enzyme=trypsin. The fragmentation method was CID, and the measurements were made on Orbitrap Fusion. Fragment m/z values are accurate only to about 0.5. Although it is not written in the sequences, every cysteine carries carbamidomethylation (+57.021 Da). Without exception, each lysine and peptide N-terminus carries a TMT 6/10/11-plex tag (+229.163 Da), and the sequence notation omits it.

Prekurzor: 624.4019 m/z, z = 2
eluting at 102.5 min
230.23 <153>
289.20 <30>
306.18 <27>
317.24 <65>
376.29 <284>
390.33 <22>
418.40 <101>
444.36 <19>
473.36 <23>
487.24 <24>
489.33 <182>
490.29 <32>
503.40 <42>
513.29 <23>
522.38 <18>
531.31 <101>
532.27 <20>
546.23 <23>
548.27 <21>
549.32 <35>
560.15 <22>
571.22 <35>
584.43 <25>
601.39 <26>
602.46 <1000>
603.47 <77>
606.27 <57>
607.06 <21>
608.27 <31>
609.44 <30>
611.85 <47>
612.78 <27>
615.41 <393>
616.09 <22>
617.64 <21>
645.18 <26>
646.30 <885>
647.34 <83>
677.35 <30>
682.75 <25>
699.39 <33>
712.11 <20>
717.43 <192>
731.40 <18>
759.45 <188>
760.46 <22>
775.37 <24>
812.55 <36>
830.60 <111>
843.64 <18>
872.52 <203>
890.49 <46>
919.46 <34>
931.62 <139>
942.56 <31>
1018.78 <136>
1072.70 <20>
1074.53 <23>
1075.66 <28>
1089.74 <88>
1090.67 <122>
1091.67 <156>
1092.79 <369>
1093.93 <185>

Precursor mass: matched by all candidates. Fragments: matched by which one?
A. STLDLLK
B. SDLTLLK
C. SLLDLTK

Candidate A, STLDLLK.

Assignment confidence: confident
Annotation: 376.29 [y1 +K]; 489.33 [y2 +L]; 602.46 [y3 +L]; 717.43 [y4 +D]; 830.60 [y5 +L]; 931.62 [y6 +T]; 317.24 [b1 +S]; 418.40 [b2 +T]; 531.31 [b3 +L]; 646.30 [b4 +D]; 759.45 [b5 +L]; 872.52 [b6 +L]; 584.43 [y3-18]; 699.39 [y4-18]; 812.55 [y5-18]; 513.29 [b3-18]; 289.20 [a1]; 390.33 [a2]; 503.40 [a3]; 615.41 [prec-18^2]; 490.29 [y2 iso1]; 532.27 [b3 iso1]; 603.47 [y3 iso1]; 647.34 [b4 iso1]; 760.46 [b5 iso1]